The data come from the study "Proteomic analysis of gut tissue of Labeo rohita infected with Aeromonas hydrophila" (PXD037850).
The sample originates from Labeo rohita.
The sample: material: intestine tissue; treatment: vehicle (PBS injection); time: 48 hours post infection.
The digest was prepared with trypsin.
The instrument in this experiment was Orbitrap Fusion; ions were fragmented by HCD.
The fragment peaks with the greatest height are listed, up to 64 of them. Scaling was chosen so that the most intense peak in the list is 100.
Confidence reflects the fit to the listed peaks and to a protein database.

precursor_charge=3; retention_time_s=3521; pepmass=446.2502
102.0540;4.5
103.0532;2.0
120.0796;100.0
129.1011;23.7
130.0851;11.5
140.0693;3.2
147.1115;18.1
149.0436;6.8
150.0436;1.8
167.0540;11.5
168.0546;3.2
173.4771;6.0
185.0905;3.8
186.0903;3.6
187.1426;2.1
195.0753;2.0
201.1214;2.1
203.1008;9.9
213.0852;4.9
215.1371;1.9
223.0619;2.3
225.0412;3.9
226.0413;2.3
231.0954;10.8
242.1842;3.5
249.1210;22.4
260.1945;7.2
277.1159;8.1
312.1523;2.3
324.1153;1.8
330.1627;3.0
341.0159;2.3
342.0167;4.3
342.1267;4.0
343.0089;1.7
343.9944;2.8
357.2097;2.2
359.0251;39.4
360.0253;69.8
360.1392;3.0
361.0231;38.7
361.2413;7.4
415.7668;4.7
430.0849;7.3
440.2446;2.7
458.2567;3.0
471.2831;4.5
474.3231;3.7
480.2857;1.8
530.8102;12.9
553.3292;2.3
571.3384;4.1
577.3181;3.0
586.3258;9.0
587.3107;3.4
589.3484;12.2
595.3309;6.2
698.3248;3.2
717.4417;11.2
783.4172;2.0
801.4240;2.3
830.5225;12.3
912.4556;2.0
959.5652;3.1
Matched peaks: {"imm(E)": 102.0540, "imm(F)": 120.0796, "y1-H2O": 129.1011, "y1-NH3": 130.0851, "y1": 147.1115, "internal IT-CO": 187.1426, "internal ET-CO": 203.1008, "internal ET-H2O": 213.0852, "internal IT": 215.1371, "internal ET": 231.0954, "y2-H2O": 242.1842, "a2": 249.1210, "y2": 260.1945, "b2": 277.1159, "internal DIT-H2O": 312.1523, "internal DIT": 330.1627, "internal ETE-H2O": 342.1267, "internal LKD": 357.2097, "internal ETE": 360.1392, "y3": 361.2413, "y7^2": 415.7668, "precursor-H2O^3": 440.2446, "internal KDIT": 458.2567, "y8-H2O^2": 471.2831, "y4": 474.3231, "y8^2": 480.2857, "y9^2": 530.8102, "y5-H2O": 571.3384, "y10-H2O^2": 586.3258, "y5": 589.3484, "y10^2": 595.3309, "y6": 717.4417, "y7": 830.5225, "y8": 959.5652}
Likeliest peptide: FETELKDITLK [0.99]
Molecular formula: C61H101N13O20; Monoisotopic mass: 1335.7286 Da; Mass error: +0.1 ppm; Intensity explained: 59%; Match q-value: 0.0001; From protein: Myosin-11-like isoform X1 (ROHU_015601, A0A498NNZ3); Protein positions: 747-757; Protein's organism: Labeo rohita; Precursor neutral mass: 1335.729 Da; Order not fixed by the main ion series: none